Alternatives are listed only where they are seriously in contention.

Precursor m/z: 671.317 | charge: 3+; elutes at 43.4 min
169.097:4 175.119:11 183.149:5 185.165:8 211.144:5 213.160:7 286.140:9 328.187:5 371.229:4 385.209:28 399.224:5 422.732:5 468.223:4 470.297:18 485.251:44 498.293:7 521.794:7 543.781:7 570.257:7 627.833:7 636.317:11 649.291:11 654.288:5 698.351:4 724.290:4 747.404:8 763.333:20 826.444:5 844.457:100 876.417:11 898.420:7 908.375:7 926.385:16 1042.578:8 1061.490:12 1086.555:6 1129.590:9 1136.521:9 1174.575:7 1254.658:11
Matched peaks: 175.119 y1 +R, 649.291 y6, 763.333 y7 +N, 876.417 y8 +L, 1086.555 y10 +PL, 543.781 y10^2+, 724.290 b6, 926.385 b8 +TT, 1136.521 b10 +PL, 636.317 y12-NH3^2+, 908.375 b8-H2O
Top candidate: DRYSSDTTPLLNGSSQDR, 90%
Theoretical neutral mass: 2010.9243 Da | Matched intensity: 24% | Neutral mass: 2010.929 Da | Order not shown by the fragments: D1-D6, P9-L10, G13-D17
Probable co-eluting peptide: VLDGIPPPYDKK (2+, m/z 671.38): 213.160 b2, 328.187 b3, 385.209 b4, 498.293 b5, 747.404 y6, 844.457 y7, 1129.590 y10

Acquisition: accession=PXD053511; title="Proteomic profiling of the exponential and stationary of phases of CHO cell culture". Sampled organism(s): Cricetulus griseus. The sample: strain: CHO-K1GS (non-antibody producing); material: cell pellet; medium: CD FortiCHO with 4 mM L-glutamine; treatment: cycloheximide before harvest; dose: 100 µg/ml for 5 min; time: 96 h (exponential phase). Proteolysis was carried out with trypsin. How were the spectra acquired? On Orbitrap Eclipse, using HCD.